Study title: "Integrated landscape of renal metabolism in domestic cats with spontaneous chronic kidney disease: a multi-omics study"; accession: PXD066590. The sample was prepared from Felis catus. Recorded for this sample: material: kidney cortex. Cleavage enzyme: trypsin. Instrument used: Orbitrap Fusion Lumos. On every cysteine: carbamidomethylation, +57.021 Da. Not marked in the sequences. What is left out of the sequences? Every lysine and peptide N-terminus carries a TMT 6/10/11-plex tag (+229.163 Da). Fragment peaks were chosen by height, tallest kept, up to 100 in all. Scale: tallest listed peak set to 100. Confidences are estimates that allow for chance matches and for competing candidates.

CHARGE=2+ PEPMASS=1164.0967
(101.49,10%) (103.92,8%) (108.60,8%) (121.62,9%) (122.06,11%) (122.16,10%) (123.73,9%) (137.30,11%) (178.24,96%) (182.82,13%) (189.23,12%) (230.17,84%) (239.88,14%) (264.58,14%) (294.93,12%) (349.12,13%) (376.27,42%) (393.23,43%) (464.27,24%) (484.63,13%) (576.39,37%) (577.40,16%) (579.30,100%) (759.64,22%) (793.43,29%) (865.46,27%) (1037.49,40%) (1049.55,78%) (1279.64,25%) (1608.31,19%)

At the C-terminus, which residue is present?
K (lysine).

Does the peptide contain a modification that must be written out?
Negative.

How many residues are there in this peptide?
A total of 16 residues.

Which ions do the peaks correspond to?
b3 (579.30); cleaved tag (230.17); y7 (1049.55); b1 (393.23); y1 (376.27); b7 (1037.49); y3 (576.39); b5 (793.43); y5 (865.46); b2 (464.27)

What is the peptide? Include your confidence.
YADLTEDQLPSCESLK
Conf.: secure
Other candidates: n/a

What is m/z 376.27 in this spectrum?
The identity of the m/z 376.27 peak is y1: the last residue (K), charge 1+.

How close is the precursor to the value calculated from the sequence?
The calculated value is m/z 1164.0957, and the resulting error is +0.9 ppm.